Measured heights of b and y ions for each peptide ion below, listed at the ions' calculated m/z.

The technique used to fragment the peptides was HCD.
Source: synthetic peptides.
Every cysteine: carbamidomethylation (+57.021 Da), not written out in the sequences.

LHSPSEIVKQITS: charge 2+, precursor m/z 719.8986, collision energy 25
106.050 1 y1
207.098 7 y2
251.150 100 b2
338.182 61 b3
448.240 5 y4
551.311 9 y10(2+)
560.311 24 b10(2+)
576.335 16 y5
594.827 3 y11(2+)
616.854 40 b11(2+)
651.310 5 b6
663.357 24 y12(2+)
667.377 36 b12(2+)
675.404 7 y6
764.394 10 b7
788.488 4 y7
863.462 21 b8
991.557 11 b9
1004.562 2 y9
1101.615 48 y10
1119.616 4 b10
1188.647 52 y11
1232.700 5 b11

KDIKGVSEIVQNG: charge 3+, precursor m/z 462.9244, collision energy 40
190.082 37 y2
244.129 40 b2
357.213 33 b3
429.240 31 b8(2+)
485.308 34 b4
485.782 14 b9(2+)
542.330 13 b5
572.322 8 y11(2+)
641.398 27 b6
728.430 9 b7
857.473 100 b8
970.557 43 b9

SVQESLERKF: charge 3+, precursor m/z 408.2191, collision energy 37
166.086 21 y1
187.108 32 b2
225.645 3 y3(2+)
290.166 3 y4(2+)
294.181 23 y2
315.166 2 b3
346.708 13 y5(2+)
390.224 17 y6(2+)
450.282 55 y3
454.745 3 y7(2+)
579.325 85 y4
692.409 36 y5
779.441 100 y6
908.484 21 y7
1036.542 1 y8

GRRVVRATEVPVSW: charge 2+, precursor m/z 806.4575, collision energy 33
205.097 22 y1
214.130 24 b2
292.129 62 y2
370.231 15 b3
398.257 6 b7(2+)
488.250 67 y4
513.302 100 b9(2+)
562.836 60 b10(2+)
587.319 15 y5
611.362 16 b11(2+)
660.897 34 b12(2+)
699.896 43 y12(2+)
704.413 37 b13(2+)
724.469 6 b6
777.947 7 y13(2+)
1025.596 6 b9
1044.547 6 y9
1124.665 6 b10
1143.616 8 y10
1242.684 20 y11
1398.785 19 y12

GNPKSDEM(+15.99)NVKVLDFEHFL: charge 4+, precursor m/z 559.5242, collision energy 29
132.102 13 y1
172.072 41 b2
279.170 12 y2
346.674 10 y5(2+)
404.187 2 y6(2+)
416.229 13 y3
416.233 13 y10(3+)
515.252 3 b14(3+)
545.272 12 y4
546.273 3 y13(3+)
564.275 2 b15(3+)
574.311 9 y9(2+)
599.278 3 b6
623.845 3 y10(2+)
656.324 6 y16(3+)
658.319 10 b12(2+)
680.867 13 y11(2+)
688.675 100 y17(3+)
692.340 19 y5
728.321 5 b7
754.384 3 y12(2+)
772.375 5 b14(2+)
807.367 22 y6
818.906 3 y13(2+)
919.935 22 y15(2+)
920.451 28 y7
983.983 5 y16(2+)
1019.520 9 y8
1147.615 5 y9

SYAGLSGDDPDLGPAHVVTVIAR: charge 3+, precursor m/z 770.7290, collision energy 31
175.119 18 y1
246.156 4 y2
251.103 49 b2
322.140 14 b3
359.240 5 y3
379.161 20 b4
447.780 4 y8(2+)
492.245 5 b5
531.825 6 y10(2+)
559.356 9 y5
560.335 13 y11(2+)
616.877 28 y12(2+)
636.299 3 b7
658.425 11 y6
674.391 5 y13(2+)
722.917 100 y14(2+)
757.493 8 y7
780.431 15 y15(2+)
837.944 10 y16(2+)
866.455 39 y17(2+)
894.552 12 y8
909.971 74 y18(2+)
966.513 8 y19(2+)
995.024 19 y20(2+)
1030.542 17 y21(2+)
1062.642 14 y10
1119.663 28 y11
1444.827 8 y14